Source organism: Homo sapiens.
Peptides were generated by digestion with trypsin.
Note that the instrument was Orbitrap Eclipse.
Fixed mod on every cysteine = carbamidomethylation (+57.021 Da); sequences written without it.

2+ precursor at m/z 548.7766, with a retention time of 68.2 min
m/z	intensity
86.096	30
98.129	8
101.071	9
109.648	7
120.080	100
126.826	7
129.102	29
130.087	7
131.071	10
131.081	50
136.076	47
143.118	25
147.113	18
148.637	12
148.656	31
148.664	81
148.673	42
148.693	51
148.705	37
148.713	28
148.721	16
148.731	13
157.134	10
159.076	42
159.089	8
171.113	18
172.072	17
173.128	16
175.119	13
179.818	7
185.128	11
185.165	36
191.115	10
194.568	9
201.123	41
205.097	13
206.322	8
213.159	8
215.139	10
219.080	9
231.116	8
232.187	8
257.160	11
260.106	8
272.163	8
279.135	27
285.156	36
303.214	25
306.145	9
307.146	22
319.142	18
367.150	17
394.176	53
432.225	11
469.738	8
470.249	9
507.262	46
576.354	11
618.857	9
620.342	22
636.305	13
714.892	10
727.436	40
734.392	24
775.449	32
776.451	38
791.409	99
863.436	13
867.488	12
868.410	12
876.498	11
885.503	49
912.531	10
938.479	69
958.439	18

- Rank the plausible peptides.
  * SAFGNILSCK | 0.99

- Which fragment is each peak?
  {"147.11": "y1", "307.15": "y2", "394.18": "y3", "507.26": "y4", "620.34": "y5", "734.39": "y6", "791.41": "y7", "938.48": "y8", "469.74": "y8^2", "159.08": "b2", "306.15": "b3", "129.10": "y1-H2O", "130.09": "y1-NH3", "131.08": "a2", "285.16": "int GNI", "319.14": "int FGN", "432.23": "int FGNI", "86.10": "immonium L/I", "120.08": "immonium F"}

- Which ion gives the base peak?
  m/z 120.080 is due to immonium F, that is, the immonium ion of phenylalanine.

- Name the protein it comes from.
  Polyadenylate-binding protein 1 (PABPC1, P11940), residues 120 to 129 (not unique: other genes encoding it, 3).

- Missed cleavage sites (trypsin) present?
  No, none.